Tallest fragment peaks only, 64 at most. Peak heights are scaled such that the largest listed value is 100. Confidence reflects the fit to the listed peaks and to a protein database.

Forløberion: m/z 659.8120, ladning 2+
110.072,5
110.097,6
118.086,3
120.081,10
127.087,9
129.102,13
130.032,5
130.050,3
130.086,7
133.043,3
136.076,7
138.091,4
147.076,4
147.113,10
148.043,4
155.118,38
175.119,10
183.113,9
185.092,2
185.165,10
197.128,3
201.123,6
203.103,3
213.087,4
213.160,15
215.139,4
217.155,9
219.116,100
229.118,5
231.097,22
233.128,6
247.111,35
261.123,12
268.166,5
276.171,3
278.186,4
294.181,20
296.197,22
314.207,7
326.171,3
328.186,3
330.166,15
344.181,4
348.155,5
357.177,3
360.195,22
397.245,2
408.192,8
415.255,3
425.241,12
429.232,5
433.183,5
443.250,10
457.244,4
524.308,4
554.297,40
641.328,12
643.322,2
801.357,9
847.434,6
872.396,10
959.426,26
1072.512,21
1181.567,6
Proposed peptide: M(ox)VLSAC(cam)SPYFK
Conf.: confident, 99%
Not ruled out: -
Monoisotopic mass: 1317.6097 Da
Explained intensity: 65%
Bond coverage: 9 of 10
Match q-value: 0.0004
What each peak is:
mz,ion
120.081,immonium F
129.102,y1-H2O
130.086,y1-NH3
133.043,immonium C(cam)
136.076,immonium Y
147.113,y1
183.113,b2-CH4SO
185.092,internal-SP
185.165,internal-VL-CO
201.123,internal-LS
213.160,internal-VL
219.116,a2
233.128,internal-PY-CO
247.111,b2
261.123,internal-PY
276.171,y2-H2O
294.181,y2
296.197,b3-CH4SO
348.155,internal-SPY
360.195,b3
408.192,internal-PYF
457.244,y3
554.297,y4
641.328,y5
801.357,y6
872.396,y7
959.426,y8
1072.512,y9

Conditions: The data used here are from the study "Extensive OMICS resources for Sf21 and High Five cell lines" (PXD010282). Species in the dataset: Spodoptera frugiperda and Trichoplusia ni. Sample conditions: strain: Sf21; material: cells; extract: tryptic peptides, high pH reversed-phase prefractionated; method: MaxQuant Andromeda peak list, HCD FTMS. Protease for the digest: trypsin. The peak lists were processed by MaxQuant, which moves fragments of known charge to their 1+ m/z.